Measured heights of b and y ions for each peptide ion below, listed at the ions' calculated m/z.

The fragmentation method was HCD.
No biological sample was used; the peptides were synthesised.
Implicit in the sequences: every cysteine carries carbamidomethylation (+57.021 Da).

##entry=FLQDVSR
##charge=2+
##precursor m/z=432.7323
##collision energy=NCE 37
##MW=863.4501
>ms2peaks
175.119/61 = y1, 261.160/7 = b2, 262.151/26 = y2, 361.219/80 = y3, 476.246/54 = y4
604.305/100 = y5, 717.389/28 = y6

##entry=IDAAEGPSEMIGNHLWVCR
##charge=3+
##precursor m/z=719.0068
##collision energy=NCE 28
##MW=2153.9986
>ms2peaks
175.119/5 = y1, 229.118/44 = b2, 300.155/35 = b3, 335.150/8 = y2, 371.193/10 = b4
434.218/12 = y3, 500.235/6 = b5, 521.256/5 = y8(2+), 557.257/1 = b6, 577.798/5 = y9(2+)
620.297/16 = y4, 643.318/7 = y10(2+), 707.840/3 = y11(2+), 733.381/9 = y5, 751.356/6 = y12(2+)
799.882/47 = y13(2+), 828.393/100 = y14(2+), 870.440/6 = y6, 892.914/45 = y15(2+), 910.935/1 = b17(2+)
928.433/24 = y16(2+), 963.951/31 = y17(2+), 984.483/3 = y7, 1021.465/26 = y18(2+), 1041.505/18 = y8
1154.589/8 = y9, 1285.629/5 = y10

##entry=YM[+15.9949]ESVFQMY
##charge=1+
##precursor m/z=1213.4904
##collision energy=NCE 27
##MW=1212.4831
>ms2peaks
182.081/13 = y1, 311.106/85 = b2, 313.122/18 = y2, 440.149/100 = b3, 441.180/14 = y3
527.181/70 = b4, 588.249/18 = y4, 626.249/55 = b5, 773.317/33 = b6, 901.376/47 = b7
903.392/7 = y7, 1032.417/32 = b8

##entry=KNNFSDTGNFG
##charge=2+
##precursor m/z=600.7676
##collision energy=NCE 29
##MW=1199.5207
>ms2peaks
223.108/75 = y2, 243.145/4 = b2, 337.151/4 = y3, 357.188/7 = b3, 404.185/4 = b7(2+)
432.696/2 = b8(2+), 489.717/6 = b9(2+), 495.220/3 = y5, 504.257/13 = b4, 563.252/29 = b10(2+)
591.289/10 = b5, 697.279/1 = y7, 706.315/24 = b6, 807.363/14 = b7, 864.385/22 = b8
978.428/100 = b9

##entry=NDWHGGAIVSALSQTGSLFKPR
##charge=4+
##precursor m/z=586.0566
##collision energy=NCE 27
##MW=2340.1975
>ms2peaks
272.172/8 = y2, 400.267/3 = y3, 402.740/2 = y7(2+), 411.903/6 = y11(3+), 426.193/7 = b8(2+)
453.264/8 = y8(2+), 475.728/7 = b9(2+), 497.616/3 = y14(3+), 517.293/12 = y9(2+), 519.244/6 = b10(2+)
547.335/5 = y4, 554.762/3 = b11(2+), 560.809/70 = y10(2+), 617.351/53 = y11(2+), 652.870/31 = y12(2+)
654.820/1 = b13(2+), 660.419/2 = y5, 696.386/100 = y13(2+), 738.295/25 = b7, 745.920/21 = y14(2+)
747.451/3 = y6, 804.473/8 = y7, 851.379/49 = b8, 905.520/10 = y8, 950.448/10 = b9
1033.579/1 = y9, 1037.480/1 = b10, 1108.517/6 = b11, 1120.611/4 = y10

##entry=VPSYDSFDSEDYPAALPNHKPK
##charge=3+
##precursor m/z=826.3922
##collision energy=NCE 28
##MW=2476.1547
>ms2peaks
147.113/2 = y1, 197.128/13 = b2, 244.166/33 = y2, 284.160/7 = b3, 360.711/18 = y6(2+)
372.261/11 = y3, 417.253/6 = y7(2+), 447.224/3 = b4, 452.772/8 = y8(2+), 488.290/4 = y9(2+)
509.319/6 = y4, 536.817/80 = y10(2+), 562.251/13 = b5, 618.348/18 = y11(2+), 623.362/3 = y5
649.283/5 = b6, 675.862/4 = y12(2+), 720.415/100 = y6, 783.899/8 = y14(2+), 796.351/4 = b7
833.499/24 = y7, 841.413/9 = y15(2+), 904.536/25 = y8, 911.378/18 = b8, 914.947/6 = y16(2+)
958.463/15 = y17(2+), 975.573/24 = y9, 998.410/5 = b9, 1015.976/12 = y18(2+), 1072.626/76 = y10
1097.508/7 = y19(2+), 1117.505/3 = b20(2+), 1127.453/6 = b10, 1141.024/26 = y20(2+), 1189.550/6 = y21(2+)
1235.690/6 = y11, 1242.480/56 = b11, 1350.716/3 = y12, 1405.543/21 = b12, 1566.791/2 = y14
1644.670/2 = b15, 1681.818/1 = y15

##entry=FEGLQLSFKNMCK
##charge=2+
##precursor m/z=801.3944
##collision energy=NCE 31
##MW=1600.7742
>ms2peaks
147.113/14 = y1, 277.118/49 = b2, 307.143/37 = y2, 334.140/100 = b3, 438.184/14 = y3
447.224/19 = b4, 457.715/2 = y7(2+), 514.257/3 = y8(2+), 552.227/34 = y4, 575.282/14 = b5
578.286/11 = y9(2+), 634.828/13 = y10(2+), 648.326/2 = b11(2+), 663.339/53 = y11(2+), 680.322/23 = y5
688.366/6 = b6, 727.860/15 = y12(2+), 775.398/3 = b7, 827.390/28 = y6, 914.422/79 = y7
922.467/2 = b8, 1027.506/60 = y8, 1050.562/2 = b9, 1155.565/33 = y9, 1164.605/4 = b10
1268.649/4 = y10, 1295.645/6 = b11, 1325.670/20 = y11, 1454.713/1 = y12, 1455.676/3 = b12

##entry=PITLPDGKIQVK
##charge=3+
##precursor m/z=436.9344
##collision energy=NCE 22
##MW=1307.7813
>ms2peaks
147.113/7 = y1, 211.144/24 = b2, 312.192/7 = b3, 336.724/100 = y6(2+), 425.276/14 = b4
442.764/83 = y8(2+), 487.324/14 = y4, 499.306/10 = y9(2+), 549.830/93 = y10(2+), 581.845/7 = b11(2+)
606.372/34 = y11(2+), 637.356/21 = b6, 884.520/21 = y8